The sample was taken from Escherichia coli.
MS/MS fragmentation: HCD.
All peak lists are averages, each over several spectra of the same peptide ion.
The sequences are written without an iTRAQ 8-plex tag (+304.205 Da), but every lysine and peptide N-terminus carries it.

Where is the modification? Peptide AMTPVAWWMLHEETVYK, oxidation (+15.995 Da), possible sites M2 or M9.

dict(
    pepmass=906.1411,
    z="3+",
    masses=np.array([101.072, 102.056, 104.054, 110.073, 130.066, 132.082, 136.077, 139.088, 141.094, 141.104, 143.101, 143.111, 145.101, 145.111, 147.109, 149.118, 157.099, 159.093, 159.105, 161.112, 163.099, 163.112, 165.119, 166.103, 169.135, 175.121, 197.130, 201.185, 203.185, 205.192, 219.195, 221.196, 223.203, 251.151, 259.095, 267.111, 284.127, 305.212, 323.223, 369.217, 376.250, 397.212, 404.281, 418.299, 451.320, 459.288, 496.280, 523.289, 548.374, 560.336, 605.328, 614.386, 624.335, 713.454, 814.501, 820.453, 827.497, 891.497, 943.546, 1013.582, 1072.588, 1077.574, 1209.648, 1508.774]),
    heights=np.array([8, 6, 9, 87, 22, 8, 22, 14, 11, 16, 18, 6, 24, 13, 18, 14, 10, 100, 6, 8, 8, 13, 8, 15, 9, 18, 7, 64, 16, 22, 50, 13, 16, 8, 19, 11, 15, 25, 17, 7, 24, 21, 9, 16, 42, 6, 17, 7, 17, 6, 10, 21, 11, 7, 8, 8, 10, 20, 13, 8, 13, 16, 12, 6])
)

Site: M2. Peptide: AM(+15.99)TPVAWWMLHEETVYK. Modification at M2 explains b3 at 624.335, b6 at 891.497 and b7 at 1077.574; modification at M9 does not.

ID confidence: 99%
Fragment assignments: immonium W = 159.09, immonium H = 110.07, y1 = 451.32, tag ion = 305.21, b1 = 376.25, immonium Y = 136.08, y2 = 614.39, b6 = 891.50, b7 = 1077.57, y6 = 1072.59, y5 = 943.55, y7 = 1209.65, b3 = 624.34, y7++ = 605.33, b6-CH4SO = 827.50, immonium M = 104.05, y4 = 814.50, b5 = 820.45, b7-CH4SO = 1013.58, b2 = 523.29, TPVA internal = 369.22, y3 = 713.45, b3-CH4SO = 560.34, b2-CH4SO = 459.29, immonium E = 102.06